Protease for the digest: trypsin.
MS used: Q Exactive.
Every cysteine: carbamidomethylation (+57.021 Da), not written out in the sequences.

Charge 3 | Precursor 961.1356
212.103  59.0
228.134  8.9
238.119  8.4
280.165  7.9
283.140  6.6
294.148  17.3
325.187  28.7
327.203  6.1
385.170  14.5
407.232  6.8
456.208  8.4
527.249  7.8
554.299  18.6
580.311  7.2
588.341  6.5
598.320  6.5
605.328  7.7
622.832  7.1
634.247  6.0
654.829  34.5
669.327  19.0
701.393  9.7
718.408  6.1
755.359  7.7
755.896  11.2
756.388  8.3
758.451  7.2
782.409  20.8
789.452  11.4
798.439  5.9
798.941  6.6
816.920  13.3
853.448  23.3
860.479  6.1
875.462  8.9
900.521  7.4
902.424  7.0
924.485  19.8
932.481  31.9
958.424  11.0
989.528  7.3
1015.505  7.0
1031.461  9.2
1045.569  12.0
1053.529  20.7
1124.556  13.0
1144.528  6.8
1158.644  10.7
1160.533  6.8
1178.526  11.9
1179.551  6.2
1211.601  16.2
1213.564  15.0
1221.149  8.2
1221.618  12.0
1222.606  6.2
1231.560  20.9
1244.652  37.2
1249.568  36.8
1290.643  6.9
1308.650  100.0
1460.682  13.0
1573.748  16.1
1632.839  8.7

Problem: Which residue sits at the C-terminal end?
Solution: K, that is, lysine.

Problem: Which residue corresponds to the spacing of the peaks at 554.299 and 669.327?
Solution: Taking the difference yields 115.028, in agreement with aspartate (D), residue mass 115.027.

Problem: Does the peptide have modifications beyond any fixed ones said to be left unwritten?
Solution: Yes (oxidation on M28).

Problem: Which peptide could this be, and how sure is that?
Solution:
1. AGLSTSVGDEGGFAPNLPSAEAALDFIM(ox)K, probability 0.99

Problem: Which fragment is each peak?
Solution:
| m/z | ion |
|---|---|
| 294.148 | y2 |
| 407.232 | y3 |
| 554.299 | y4 |
| 669.327 | y5 |
| 782.409 | y6 |
| 853.448 | y7 |
| 924.485 | y8 |
| 1053.529 | y9 |
| 1124.556 | y10 |
| 1211.601 | y11 |
| 1308.650 | y12 |
| 654.829 | y12^2 |
| 1632.839 | y15 |
| 816.920 | y15^2 |
| 1031.461 | b12 |
| 1178.526 | b13 |
| 1249.568 | b14 |
| 1573.748 | b17 |
| 605.328 | y5-CH4SO |
| 718.408 | y6-CH4SO |
| 789.452 | y7-CH4SO |
| 989.528 | y9-CH4SO |
| 1244.652 | y12-CH4SO |
| 1290.643 | y12-H2O |
| 622.832 | y12-CH4SO^2 |
| 598.320 | b7-H2O |
| 1231.560 | b14-H2O |
| 212.103 | int PN |
| 228.134 | int NL |
| 283.140 | int APN |
| 325.187 | int PNL |
| 385.170 | int PSAE |
| 456.208 | int PSAEA |
| 527.249 | int PSAEAA |
| 580.311 | int PNLPSA |